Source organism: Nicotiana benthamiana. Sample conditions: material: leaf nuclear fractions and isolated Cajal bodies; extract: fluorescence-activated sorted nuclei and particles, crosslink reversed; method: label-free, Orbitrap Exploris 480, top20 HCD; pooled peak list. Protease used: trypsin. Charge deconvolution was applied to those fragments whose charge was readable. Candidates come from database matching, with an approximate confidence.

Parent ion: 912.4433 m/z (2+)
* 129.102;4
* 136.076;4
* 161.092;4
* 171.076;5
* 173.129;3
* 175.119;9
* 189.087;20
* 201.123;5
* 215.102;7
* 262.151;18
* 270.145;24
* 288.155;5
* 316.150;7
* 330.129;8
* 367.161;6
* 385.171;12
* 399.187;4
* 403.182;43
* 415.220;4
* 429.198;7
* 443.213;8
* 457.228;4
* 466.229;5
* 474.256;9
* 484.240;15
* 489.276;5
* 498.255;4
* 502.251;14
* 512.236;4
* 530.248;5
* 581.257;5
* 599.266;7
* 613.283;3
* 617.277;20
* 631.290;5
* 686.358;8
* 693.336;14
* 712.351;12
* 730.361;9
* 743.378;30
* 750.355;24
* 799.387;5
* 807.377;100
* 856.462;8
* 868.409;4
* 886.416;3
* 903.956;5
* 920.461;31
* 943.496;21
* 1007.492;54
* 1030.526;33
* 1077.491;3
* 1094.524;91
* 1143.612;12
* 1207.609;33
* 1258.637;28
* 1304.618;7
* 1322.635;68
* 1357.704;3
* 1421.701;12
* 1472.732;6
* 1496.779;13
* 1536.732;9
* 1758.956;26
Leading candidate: STVDVDLSSLGGGM[Oxidation]NISR (confidence 99%)
Mods: oxidation on M14
Formula: C73H126N22O30S
Error: -0.6 ppm
Backbone bonds with an ion: 14 of 17
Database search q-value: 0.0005
Precursor neutral mass: 1822.872 Da
Ion assignments:
| m/z | ion |
|---|---|
| 807.38 | y8 |
| 1094.52 | y11 |
| 1322.64 | y13 |
| 1007.49 | y10 |
| 403.18 | b4 |
| 1207.61 | y12 |
| 1030.53 | y11-64 |
| 920.46 | y9 |
| 743.38 | y8-64 |
| 1258.64 | y13-64 |
| 750.36 | y7 |
| 270.15 | b3-18 |
| 943.50 | y10-64 |
| 189.09 | b2 |
| 617.28 | b6 |
| 262.15 | y2 |
| 484.24 | b5-18 |
| 693.34 | y6 |
| 502.25 | b5 |
| 712.35 | b7-18 |
| 1143.61 | y12-64 |
| 1421.70 | y14 |
| 385.17 | b4-18 |
| 1536.73 | y15 |
| 175.12 | y1 |
| 730.36 | b7 |
| 474.26 | a5 |
| 330.13 | int DVD |
| 856.46 | y9-64 |
| 686.36 | y7-64 |
| 443.21 | int DVDL |
| 1304.62 | y13-18 |
| 215.10 | int VD |
| 429.20 | int VDVD |
| 599.27 | b6-18 |
| 316.15 | int TVD |
| 1472.73 | y15-64 |
| 288.16 | b3 |
| 489.28 | y4 |
| 799.39 | b8-18 |
| 201.12 | int TV |
| 171.08 | b2-18 |
| 161.09 | a2 |
| 415.22 | int TVDV |
| 886.42 | b9-18 |
| 1077.49 | y11-17 |
| 1357.70 | y14-64 |
| 173.13 | int TV-28 |